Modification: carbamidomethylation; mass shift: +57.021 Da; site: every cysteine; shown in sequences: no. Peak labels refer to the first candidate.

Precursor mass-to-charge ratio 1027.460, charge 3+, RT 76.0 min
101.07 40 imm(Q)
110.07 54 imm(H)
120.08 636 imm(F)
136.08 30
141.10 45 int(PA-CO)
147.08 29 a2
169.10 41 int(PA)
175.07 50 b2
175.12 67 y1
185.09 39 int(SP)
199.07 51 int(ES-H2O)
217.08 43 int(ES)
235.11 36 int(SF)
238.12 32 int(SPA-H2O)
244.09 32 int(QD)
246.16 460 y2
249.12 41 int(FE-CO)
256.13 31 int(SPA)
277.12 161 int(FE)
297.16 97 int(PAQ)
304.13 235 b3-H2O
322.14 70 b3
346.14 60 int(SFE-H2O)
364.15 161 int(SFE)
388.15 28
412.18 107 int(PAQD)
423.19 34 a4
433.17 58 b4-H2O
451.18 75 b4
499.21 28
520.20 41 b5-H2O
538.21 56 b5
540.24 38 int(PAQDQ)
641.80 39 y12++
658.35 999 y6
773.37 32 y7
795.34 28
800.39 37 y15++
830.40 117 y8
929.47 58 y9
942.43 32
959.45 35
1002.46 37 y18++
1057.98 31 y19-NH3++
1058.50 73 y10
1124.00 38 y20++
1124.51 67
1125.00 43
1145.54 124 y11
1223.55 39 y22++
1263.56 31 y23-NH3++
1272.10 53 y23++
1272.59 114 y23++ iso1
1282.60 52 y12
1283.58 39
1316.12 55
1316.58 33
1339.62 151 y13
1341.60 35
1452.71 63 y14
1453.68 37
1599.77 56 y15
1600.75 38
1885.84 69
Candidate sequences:
1) SSFESPAQDQSWMFLGHSEVGDPSLDAR	secure
Modified residues: none
Elemental formula: C133H194N36O47S
Theoretical neutral mass: 3079.3618 Da
Intensity explained: 89%
Backbone bonds with an ion: 19 of 27
Protein match: Protein prune homolog 2 (PRUNE2, Q8WUY3)
Neutral mass: 3079.358 Da
Order taken from the database: A7-Q8, D9-Q10, S11-M13, P23-D26

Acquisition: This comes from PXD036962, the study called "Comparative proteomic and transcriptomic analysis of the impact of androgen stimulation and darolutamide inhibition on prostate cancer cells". Sample: Homo sapiens. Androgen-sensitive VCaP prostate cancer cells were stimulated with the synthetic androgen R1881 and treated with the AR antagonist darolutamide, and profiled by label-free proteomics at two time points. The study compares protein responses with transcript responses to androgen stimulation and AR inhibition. The sample: strain: VCaP; material: prostate cancer cell line. Protein cleavage by trypsin. Acquired on Q Exactive Plus with HCD.